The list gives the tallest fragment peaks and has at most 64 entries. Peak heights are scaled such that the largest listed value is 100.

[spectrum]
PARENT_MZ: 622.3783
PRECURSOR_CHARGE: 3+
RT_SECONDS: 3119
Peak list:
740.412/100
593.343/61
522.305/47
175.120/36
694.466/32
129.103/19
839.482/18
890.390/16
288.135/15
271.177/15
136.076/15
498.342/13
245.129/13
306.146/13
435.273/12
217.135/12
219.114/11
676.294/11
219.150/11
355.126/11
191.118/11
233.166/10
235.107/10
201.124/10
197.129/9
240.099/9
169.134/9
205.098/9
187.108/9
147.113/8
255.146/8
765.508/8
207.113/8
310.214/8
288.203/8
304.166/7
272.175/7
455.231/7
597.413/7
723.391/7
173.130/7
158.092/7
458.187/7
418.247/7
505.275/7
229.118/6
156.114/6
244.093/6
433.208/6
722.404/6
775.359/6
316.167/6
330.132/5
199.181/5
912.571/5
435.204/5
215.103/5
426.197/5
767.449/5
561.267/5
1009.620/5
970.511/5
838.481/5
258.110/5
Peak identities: y1 (175.120) | y2 (272.175) | y4 (498.342) | y5 (597.413) | y6 (694.466) | y7 (765.508) | y8 (912.571) | y9 (1009.620) | y1-17 (158.092) | y2-17 (255.146) | b4-17 (455.231) | b7-18 (767.449) | b8-18 (838.481) | PVI internal (310.214) | APF internal (316.167)
Shortlist: {"QPFVLSLAPFAPVILPR": 0.99}
Modified residues: none; Theoretical neutral mass: 1864.0975 Da; Error: +8.4 ppm; Explained intensity: 20%; Bonds covered: 8 of 16; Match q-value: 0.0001; Measured neutral mass: 1864.113 Da

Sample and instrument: Species listed for the study: Rattus norvegicus and Cavia porcellus. Experimental condition: run type: fraction series; material: cochlea (whole tissue); health: healthy; extract: SDS-PAGE in-gel trypsin digest; fraction: gel slice 4. Proteins were cut into peptides with trypsin. The mass spectrometer used was Q Exactive, with HCD as the fragmentation method.